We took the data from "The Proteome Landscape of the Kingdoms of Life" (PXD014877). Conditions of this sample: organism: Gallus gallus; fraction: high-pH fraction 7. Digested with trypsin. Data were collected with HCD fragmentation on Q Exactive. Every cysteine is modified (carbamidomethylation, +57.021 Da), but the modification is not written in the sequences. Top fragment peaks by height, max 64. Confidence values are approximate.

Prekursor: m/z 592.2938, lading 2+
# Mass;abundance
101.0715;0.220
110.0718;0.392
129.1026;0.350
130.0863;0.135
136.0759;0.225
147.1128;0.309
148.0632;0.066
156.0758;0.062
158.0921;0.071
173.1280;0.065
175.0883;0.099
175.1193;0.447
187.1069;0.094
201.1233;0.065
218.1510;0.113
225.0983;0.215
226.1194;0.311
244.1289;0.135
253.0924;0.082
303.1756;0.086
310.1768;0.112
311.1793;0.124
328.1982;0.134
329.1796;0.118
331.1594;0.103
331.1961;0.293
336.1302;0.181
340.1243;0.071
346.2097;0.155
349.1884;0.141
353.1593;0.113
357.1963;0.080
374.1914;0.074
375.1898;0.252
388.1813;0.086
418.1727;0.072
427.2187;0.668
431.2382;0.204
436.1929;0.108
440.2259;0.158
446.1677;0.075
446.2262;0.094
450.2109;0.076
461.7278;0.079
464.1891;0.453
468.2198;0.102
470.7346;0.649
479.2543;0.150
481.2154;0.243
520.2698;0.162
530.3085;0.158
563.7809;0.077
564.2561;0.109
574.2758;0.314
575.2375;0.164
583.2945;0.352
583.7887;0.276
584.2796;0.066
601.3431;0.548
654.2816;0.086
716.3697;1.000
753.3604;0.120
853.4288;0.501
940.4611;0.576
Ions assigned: [(716.3697, "y6"), (427.2187, "y7^2"), (470.7346, "y8^2"), (940.4611, "y8"), (601.3431, "y5"), (853.4288, "y7"), (175.1193, "y1"), (110.0718, "imm H"), (583.2945, "prec-18^2"), (226.1194, "b3-18"), (583.7887, "prec-17^2"), (101.0715, "imm Q"), (225.0983, "internal SH"), (431.2382, "y3"), (520.2698, "y9^2"), (530.3085, "y4"), (440.2259, "a5"), (244.1289, "b3"), (753.3604, "b8"), (331.1594, "b4"), (468.2198, "b5"), (187.1069, "internal SV"), (654.2816, "b7"), (303.1756, "y2"), (253.0924, "internal HD"), (461.7278, "y8-18^2"), (563.7809, "y10^2"), (450.2109, "b5-18"), (340.1243, "internal SHD"), (158.0921, "y1-17")]
Peptide matches: {"GSVSHDAVQQR": "99%"}
Elemental formula: C47H78N18O18 | Theoretical neutral mass: 1182.5741 Da | Share of listed intensity explained: 61% | Bond coverage: 10 of 10 | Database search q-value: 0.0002 | Measured neutral mass: 1182.573 Da